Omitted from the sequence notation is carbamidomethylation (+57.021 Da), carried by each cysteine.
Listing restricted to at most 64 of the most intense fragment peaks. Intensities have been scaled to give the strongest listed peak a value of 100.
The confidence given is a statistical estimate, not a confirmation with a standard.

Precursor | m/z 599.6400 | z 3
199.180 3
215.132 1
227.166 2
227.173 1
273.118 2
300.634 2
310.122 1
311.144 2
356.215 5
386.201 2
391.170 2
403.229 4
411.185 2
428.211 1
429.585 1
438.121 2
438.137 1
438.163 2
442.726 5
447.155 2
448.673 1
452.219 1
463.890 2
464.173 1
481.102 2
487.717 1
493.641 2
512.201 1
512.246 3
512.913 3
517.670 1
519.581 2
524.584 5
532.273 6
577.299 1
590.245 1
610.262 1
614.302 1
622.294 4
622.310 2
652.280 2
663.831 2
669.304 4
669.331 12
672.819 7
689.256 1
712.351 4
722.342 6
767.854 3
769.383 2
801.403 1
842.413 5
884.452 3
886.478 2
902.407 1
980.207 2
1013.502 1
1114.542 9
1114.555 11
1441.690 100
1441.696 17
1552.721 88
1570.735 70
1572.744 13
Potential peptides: {"LIEPTETESKHELDR": "99%"}
Monoisotopic mass: 1795.8952 Da; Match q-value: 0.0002; Protein: Probable glycine dehydrogenase (decarboxylating) subunit 2 (gcvPB, Q9A354); Residues: 454-468; Organism: Caulobacter vibrioides; Order not fixed by the main ion series: S9-K10, L13-R15
Explained peaks: [(403.23, "y3"), (532.27, "y4"), (669.33, "y5"), (884.45, "y7"), (442.73, "y7^2"), (1013.50, "y8"), (1114.56, "y9"), (622.29, "y10^2"), (672.82, "y11^2"), (1441.69, "y12"), (1570.74, "y13"), (842.41, "y14^2"), (227.17, "b2"), (356.22, "b3"), (273.12, "y2-NH3"), (386.20, "y3-NH3"), (712.35, "y12-H2O^2"), (1552.72, "y13-H2O"), (199.18, "a2")]

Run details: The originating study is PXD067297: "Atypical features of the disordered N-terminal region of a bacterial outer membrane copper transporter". Source organism: Caulobacter vibrioides NA1000. Conditions of this sample: strain: NA1000; medium: PYE. Protease used: trypsin. The mass spectrometer was timsTOF Pro.